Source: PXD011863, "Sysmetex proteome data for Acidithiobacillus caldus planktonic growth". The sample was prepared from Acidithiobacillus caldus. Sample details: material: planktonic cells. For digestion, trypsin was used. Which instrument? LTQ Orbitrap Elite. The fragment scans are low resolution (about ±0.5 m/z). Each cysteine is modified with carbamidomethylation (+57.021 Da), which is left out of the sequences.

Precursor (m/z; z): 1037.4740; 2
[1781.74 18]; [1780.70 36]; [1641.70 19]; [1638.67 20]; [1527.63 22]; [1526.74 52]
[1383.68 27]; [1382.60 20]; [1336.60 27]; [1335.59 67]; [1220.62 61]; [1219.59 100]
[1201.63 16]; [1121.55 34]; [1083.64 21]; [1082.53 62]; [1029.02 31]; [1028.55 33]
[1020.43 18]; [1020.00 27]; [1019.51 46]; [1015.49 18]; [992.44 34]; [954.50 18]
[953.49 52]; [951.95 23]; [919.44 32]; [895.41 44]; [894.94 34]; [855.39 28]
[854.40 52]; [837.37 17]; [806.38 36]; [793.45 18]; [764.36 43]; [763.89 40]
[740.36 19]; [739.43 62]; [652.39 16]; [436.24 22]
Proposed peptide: ATIFDGSYHEVDSSEAAFK
Chance of being right: 99%
Elemental formula: C92H132N22O33
Monoisotopic mass: 2072.9327 Da
Mass error: +0.4 ppm
Explained intensity: 69%
Cleavages seen: 12 of 18
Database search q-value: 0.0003
Source protein: Elongation factor G (fusA, A0A1E7YXP9)
Species: Acidithiobacillus caldus
Measured neutral mass: 2072.933 Da
Order not fixed by the main ion series: A1-I3, G6-S7, S14-E15, F18-K19
Peak annotations: y(4) (436.24), y(6) (652.39), y(7) (739.43), y(7) 13C (740.36), y(14)^2 (763.89), b(8)-H2O or y(8)-NH3 (837.37), y(8) (854.40), b(8) (855.39), y(16)^2 (894.94), y(9) (953.49), y(9) 13C (954.50), b(9) (992.44), p-H2O^2 (1028.55), y(10) (1082.53), y(10) 13C (1083.64), b(10) (1121.55), y(11)-H2O (1201.63), y(11) (1219.59), b(12) (1335.59), b(12) 13C (1336.60), y(12) (1382.60), y(14) (1526.74), y(14) 13C (1527.63), b(15) (1638.67), y(15) (1641.70), b(17) (1780.70), b(17) 13C (1781.74)